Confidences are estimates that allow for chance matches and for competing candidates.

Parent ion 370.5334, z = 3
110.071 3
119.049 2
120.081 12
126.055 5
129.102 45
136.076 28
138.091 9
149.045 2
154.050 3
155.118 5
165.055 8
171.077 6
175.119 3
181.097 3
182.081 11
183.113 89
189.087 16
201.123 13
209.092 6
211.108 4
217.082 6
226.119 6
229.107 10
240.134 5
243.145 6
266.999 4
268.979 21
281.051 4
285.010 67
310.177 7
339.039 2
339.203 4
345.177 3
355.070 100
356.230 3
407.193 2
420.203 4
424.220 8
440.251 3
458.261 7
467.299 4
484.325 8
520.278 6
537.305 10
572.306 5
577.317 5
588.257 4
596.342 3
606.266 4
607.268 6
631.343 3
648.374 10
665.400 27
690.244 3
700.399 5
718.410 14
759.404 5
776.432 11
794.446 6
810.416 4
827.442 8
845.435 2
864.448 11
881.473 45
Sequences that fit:
* EVSEKLNKY (confidence 99%)
Formula: C49H80N12O17
Monoisotopic mass: 1108.5764 Da
Bonds covered: 7 of 8
Stretches of unproven order: E1-V2
Peak assignments: 182.08 is y1, 310.18 is y2, 424.22 is y3, 537.31 is y4, 665.40 is y5, 794.45 is y6, 881.47 is y7, 407.19 is y3-NH3, 520.28 is y4-NH3, 648.37 is y5-NH3, 776.43 is y6-H2O, 864.45 is y7-NH3, 211.11 is b2-H2O, 201.12 is a2, 345.18 is int(SEK), 356.23 is int(KLN), 458.26 is int(SEKL), 484.33 is int(KLNK), 136.08 is immonium Y

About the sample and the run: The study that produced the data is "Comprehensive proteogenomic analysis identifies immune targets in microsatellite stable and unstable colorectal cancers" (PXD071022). Biological source: Homo sapiens. Sample details: material: primary tumor tissue (colon); clinical group: colorectal adenocarcinoma; extract: HLA class I peptides (W6/32 immunoprecipitation). Protease treatment was omitted before the peptides were measured. The peptides were measured on Orbitrap Ascend.